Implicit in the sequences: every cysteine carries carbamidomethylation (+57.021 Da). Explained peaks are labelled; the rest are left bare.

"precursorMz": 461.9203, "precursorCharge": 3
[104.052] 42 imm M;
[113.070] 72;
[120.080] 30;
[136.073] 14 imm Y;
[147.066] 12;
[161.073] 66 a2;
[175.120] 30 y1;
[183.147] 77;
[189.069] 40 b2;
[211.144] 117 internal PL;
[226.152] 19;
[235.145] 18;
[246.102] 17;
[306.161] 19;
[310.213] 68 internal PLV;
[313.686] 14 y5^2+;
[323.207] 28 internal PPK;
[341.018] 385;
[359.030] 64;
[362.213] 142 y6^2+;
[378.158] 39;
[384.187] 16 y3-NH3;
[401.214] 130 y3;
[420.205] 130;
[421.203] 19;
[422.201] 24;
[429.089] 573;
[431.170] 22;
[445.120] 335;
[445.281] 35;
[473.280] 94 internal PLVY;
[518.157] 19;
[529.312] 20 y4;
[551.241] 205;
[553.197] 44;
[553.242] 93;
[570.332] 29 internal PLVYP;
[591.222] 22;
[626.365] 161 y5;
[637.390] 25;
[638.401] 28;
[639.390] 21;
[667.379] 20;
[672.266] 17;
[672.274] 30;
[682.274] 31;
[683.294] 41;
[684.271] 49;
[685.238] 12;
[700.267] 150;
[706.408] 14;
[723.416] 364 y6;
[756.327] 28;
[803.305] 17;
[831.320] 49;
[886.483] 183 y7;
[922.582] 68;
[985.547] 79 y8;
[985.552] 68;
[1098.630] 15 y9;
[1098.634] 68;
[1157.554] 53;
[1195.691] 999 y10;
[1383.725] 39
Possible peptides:
1. GMPLVYPPKPER, probability 0.99
PTMs: none
Chemical formula: C64H102N16O16S
Calculated mass: 1382.7380 Da
Mass error: +0.7 ppm
Backbone bonds with an ion: 9 of 11
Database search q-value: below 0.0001
Neutral mass: 1382.739 Da
Residues the ladder does not order: G1-M2, P10-E11

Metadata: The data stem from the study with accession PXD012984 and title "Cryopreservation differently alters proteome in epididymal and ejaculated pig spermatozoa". The sample comes from Sus scrofa domesticus. Sample details: material: spermatozoa. The peptides result from digestion with trypsin. Instrument: TripleTOF 5600.